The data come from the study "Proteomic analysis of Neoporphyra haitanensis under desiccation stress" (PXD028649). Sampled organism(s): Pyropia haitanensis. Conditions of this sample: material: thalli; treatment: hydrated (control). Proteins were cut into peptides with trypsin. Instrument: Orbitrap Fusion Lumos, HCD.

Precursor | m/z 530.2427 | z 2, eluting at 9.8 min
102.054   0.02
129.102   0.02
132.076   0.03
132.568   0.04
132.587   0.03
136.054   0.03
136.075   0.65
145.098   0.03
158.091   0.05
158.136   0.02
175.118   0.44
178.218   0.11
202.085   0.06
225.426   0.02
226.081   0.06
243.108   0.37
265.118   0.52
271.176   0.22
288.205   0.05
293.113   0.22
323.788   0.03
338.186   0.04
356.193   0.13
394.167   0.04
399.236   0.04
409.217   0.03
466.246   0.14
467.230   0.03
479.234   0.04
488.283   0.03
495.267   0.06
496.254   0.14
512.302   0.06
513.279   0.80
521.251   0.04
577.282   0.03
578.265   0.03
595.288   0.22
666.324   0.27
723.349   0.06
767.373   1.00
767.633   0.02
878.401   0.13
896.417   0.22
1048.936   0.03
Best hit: YETAEQYR [firm]
Modified residues: none
Chemical formula: C46H66N12O17
Explained intensity: 60%
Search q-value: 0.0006
Observed mass: 1058.471 Da
Residues the ladder does not order: none
Ion assignments: [(136.075, "imm Y"), (158.091, "y1-NH3"), (175.118, "y1"), (265.118, "a2"), (293.113, "b2"), (338.186, "y2"), (394.167, "b3"), (466.246, "y3"), (577.282, "y4-H2O"), (578.265, "y4-NH3"), (595.288, "y4"), (666.324, "y5"), (767.373, "y6"), (878.401, "y7-H2O"), (896.417, "y7")]